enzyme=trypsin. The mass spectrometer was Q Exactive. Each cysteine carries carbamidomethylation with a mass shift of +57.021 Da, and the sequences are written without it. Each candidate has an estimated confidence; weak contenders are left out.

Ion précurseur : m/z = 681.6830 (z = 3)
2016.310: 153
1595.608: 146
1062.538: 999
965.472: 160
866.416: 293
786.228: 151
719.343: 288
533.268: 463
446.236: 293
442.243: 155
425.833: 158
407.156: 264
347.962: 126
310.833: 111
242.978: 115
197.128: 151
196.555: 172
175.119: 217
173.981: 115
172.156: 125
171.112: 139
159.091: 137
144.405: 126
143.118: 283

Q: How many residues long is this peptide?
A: It has 17 residues.

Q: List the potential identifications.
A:
1) GLIYQDYKPVFWSPSSR	99%

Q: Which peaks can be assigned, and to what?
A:
m/z 143.118: a2
m/z 159.091: immonium W
m/z 171.112: b2
m/z 175.119: y1
m/z 197.128: int. PV
m/z 407.156: int. YQD
m/z 446.236: y4
m/z 533.268: y5
m/z 719.343: y6
m/z 866.416: y7
m/z 965.472: y8
m/z 1062.538: y9

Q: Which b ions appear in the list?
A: b2.

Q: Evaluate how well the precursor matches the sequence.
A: Against the calculated m/z of 681.6827, the error is +0.5 ppm.

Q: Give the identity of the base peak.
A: m/z 1062.538 is assigned as y9, that is, the last 9 residues (PVFWSPSSR), charge 1+.

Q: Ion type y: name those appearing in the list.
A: y1, y4, y5, y6, y7, y8 and y9.